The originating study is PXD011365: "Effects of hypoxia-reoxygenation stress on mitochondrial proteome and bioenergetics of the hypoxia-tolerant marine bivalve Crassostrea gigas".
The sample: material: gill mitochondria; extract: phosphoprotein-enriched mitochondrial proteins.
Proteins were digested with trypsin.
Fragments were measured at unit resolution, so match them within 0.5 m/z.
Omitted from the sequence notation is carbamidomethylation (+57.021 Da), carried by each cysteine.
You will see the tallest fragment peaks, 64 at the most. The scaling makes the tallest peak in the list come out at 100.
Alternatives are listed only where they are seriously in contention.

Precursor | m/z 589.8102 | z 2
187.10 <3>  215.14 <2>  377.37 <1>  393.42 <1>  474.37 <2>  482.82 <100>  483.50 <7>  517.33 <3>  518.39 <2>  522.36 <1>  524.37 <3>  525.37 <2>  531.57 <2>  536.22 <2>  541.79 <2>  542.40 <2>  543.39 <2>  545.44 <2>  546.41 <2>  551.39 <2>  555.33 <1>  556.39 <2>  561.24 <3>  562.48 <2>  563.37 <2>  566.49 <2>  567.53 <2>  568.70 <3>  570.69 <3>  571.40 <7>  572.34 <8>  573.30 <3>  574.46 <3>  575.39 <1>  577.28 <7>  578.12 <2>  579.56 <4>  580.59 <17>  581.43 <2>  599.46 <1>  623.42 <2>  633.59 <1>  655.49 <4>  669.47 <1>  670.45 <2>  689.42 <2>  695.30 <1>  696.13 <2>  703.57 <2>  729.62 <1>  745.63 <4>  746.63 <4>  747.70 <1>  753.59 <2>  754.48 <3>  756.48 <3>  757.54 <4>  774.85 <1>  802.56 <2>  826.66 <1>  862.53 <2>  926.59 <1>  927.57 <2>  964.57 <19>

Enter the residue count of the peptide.
10 amino acid residues.

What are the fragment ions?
{"187.10": "a2+", "482.82": "y8++", "524.37": "y4+", "556.39": "b5+", "580.59": "precursor-H2O++", "623.42": "y5+", "655.49": "b6+", "754.48": "y6+", "964.57": "y8+"}

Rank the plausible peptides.
DVPLMVFETK (99%)

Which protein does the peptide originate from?
Interferon-induced protein 44 (CGI_10010773, K1QW14), residues 400 to 409.

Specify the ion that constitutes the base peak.
The ion at m/z 482.82 is y8++, corresponding to the last 8 residues (PLMVFETK), charge 2+.

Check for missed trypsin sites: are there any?
The peptide contains none.

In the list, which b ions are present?
b5 and b6.